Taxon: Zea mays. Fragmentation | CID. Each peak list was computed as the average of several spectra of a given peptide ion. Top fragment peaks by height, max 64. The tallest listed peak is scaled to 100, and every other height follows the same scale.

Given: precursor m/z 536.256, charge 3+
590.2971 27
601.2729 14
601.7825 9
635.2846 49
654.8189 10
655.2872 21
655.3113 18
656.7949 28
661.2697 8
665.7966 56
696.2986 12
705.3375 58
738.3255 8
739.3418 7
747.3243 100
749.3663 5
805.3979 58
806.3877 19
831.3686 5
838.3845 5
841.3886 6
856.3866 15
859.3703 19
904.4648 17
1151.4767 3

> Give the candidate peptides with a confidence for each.
IYEC(cam)HVGISGSEQK
Match confidence: 99%
Also possible: none

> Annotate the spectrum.
y13 2+ (747.3243), y8 (805.3979), y12 2+ (665.7966), y6 (635.2846), y12-H2O 2+ (656.7949), b7 (859.3703), y8 13C (806.3877), y9 (904.4648), y11 2+ (601.2729), y11 2+ 13C (601.7825), y13-H2O 2+ (738.3255), a7 (831.3686)

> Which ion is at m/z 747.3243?
Peak m/z 747.3243 -> y13 2+: the last 13 residues (YECHVGISGSEQK), charge 2+.

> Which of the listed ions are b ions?
b7.

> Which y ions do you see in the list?
y6, y8, y9, y11, y12 and y13.

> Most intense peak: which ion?
At m/z 747.3243: y13 2+, corresponding to the last 13 residues (YECHVGISGSEQK), charge 2+.